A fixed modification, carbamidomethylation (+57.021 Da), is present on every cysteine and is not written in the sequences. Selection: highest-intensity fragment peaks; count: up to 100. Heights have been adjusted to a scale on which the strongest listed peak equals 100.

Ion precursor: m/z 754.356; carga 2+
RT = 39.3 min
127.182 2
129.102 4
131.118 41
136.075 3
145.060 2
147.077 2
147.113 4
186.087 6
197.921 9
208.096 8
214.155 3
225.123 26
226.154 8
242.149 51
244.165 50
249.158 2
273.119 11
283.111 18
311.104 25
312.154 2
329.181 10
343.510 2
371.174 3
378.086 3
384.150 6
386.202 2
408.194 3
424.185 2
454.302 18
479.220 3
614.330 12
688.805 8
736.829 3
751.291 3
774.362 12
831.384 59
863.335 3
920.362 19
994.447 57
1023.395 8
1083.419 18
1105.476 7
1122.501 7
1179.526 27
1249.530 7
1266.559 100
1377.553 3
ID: LQSGQYGCCPLPK (almost certain, 99%)
PTMs: only the fixed ones
Matched intensity: 73%
Bonds covered: 10 of 12
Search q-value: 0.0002
Measured neutral mass: 1506.697 Da
Labelled peaks:
1266.56  y(11)+
831.38  y(7)+
994.45  y(8)+
242.15  b(2)+
244.17  y(2)+
1179.53  y(10)+
225.12  b(2)-NH3+
454.30  y(4)+
614.33  y(5)+
774.36  y(6)+
273.12  internal QSG
329.18  b(3)+
226.15  y(2)-H2O+
688.81  y(12)-H2O++
1249.53  y(11)-NH3+
1122.50  y(9)+
1105.48  y(9)-NH3+
186.09  internal GQ
147.11  y(1)+
129.10  y(1)-H2O+
136.08  immonium Y
214.16  a(2)+
371.17  internal CPL
312.15  b(3)-NH3+
145.06  internal SG
386.20  b(4)+

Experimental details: The protein sample was treated with trypsin for digestion. Frag. method: HCD.